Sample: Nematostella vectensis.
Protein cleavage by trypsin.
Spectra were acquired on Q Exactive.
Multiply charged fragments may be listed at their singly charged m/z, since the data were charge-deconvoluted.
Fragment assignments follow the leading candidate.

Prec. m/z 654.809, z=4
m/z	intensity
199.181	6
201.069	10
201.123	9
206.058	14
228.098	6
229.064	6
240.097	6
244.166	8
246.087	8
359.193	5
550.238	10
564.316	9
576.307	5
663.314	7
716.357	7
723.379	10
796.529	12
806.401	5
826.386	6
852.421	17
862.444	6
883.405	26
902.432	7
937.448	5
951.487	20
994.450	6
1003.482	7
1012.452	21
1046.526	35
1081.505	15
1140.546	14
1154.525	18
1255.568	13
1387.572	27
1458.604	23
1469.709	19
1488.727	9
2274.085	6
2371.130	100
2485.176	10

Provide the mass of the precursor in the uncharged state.
2615.207 Da, found by subtracting 1.00728 from the m/z and multiplying the difference by 4.

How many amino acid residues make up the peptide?
The peptide is 22 residues long.

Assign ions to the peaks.
y4 = 550.238; y5 = 663.314; y6 = 826.386; y7 = 883.405; y8 = 1012.452; y9 = 1140.546; y10 = 1255.568; y12 = 1469.709; y19 = 2274.085; y20 = 2371.130; y21 = 2485.176; b2 = 246.087; y8-H2O = 994.450; b2-NH3 = 229.064

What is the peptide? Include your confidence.
1) MNPFDRGDTLTIDKEGYLC(cam)QSR: very strong, 99%

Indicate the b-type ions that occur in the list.
b2.

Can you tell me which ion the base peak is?
The ion y20 accounts for m/z 2371.130: the last 20 residues (PFDRGDTLTIDKEGYLCQSR), charge 1+.